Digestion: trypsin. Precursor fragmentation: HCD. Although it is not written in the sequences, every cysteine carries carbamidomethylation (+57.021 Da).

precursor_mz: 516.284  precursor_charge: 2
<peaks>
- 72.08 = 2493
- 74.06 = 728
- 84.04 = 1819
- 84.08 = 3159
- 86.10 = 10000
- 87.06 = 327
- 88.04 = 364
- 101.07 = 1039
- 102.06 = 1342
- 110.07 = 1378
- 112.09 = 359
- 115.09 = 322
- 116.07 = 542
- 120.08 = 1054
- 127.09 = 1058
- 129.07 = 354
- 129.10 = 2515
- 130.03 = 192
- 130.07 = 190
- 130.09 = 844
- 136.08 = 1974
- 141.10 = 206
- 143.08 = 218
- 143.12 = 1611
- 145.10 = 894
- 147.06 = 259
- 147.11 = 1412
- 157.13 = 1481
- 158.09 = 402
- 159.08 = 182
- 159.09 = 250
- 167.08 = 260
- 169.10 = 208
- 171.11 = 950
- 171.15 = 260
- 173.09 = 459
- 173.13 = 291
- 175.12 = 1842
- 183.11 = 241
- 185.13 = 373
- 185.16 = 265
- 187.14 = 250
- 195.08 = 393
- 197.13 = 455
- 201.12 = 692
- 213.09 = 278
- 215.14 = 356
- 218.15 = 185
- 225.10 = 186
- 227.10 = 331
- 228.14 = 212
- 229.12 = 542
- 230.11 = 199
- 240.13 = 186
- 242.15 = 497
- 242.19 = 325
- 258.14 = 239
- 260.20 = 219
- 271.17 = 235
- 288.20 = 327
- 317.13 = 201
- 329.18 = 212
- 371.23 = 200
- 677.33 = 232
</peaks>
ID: not identified
Precursor neutral mass: 1030.553 Da